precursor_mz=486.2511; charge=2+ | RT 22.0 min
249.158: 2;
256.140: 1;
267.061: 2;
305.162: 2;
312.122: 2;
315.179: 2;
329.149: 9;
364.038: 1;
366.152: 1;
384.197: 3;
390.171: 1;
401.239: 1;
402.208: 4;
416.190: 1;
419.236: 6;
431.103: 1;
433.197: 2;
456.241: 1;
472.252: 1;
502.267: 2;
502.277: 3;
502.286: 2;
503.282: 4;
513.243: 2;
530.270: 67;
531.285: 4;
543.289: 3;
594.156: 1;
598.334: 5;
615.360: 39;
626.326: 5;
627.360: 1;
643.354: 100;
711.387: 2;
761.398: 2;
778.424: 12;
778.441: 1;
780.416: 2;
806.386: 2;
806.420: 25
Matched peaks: [(329.149, "y2+"), (315.179, "b3+"), (402.208, "b4+"), (530.270, "b5+"), (643.354, "b6+"), (806.420, "b7+"), (384.197, "b4-H2O+"), (513.243, "b5-NH3+"), (626.326, "b6-NH3+"), (502.277, "a5+"), (615.360, "a6+"), (778.424, "a7+")]
Candidate: RGTSQLYF
Certainty: 99%
Other candidates: none
PTMs: none
Error: +0.4 ppm
Bond coverage: 5 of 7
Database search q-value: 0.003
Source protein: Delta(3,5)-Delta(2,4)-dienoyl-CoA isomerase, mitochondrial (Ech1, O35459)
Species: Mus musculus
Residues the ladder does not order: R1-T3

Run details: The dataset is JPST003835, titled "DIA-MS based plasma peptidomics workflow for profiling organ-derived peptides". Derived from Mus musculus. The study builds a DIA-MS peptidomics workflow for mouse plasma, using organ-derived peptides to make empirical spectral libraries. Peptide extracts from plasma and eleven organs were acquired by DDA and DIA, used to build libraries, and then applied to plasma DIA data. The sample: material: plasma; extract: endogenous peptide extract. No protease was added before measurement. Note that the instrument was timsTOF HT.